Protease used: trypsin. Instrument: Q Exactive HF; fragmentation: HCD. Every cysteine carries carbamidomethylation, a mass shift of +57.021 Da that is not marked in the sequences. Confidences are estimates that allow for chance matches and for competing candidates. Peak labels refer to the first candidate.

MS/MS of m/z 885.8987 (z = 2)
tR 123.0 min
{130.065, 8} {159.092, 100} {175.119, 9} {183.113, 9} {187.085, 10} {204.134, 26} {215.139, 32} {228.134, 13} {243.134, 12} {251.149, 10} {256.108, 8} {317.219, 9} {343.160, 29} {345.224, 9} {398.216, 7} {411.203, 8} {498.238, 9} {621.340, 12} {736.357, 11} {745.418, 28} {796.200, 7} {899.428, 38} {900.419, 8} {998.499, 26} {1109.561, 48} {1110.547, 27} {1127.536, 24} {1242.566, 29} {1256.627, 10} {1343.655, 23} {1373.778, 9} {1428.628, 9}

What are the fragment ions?
| m/z | ion |
|---|---|
| 175.119 | y1 |
| 345.224 | y3 |
| 621.340 | y5 |
| 736.357 | y6 |
| 899.428 | y7 |
| 998.499 | y8 |
| 1127.536 | y9 |
| 1242.566 | y10 |
| 1428.628 | y11 |
| 228.134 | b2 |
| 343.160 | b3 |
| 159.092 | imm(W) |

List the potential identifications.
LNDWDEVYDFEAVR 99%
Further peaks fit a co-eluting peptide: EIWSFGSGYGGNSLLGK (2+), giving y2 204.134, b2 243.134, y3 317.219, y8 745.418, y12 1109.561, y13 1256.627, y14 1343.655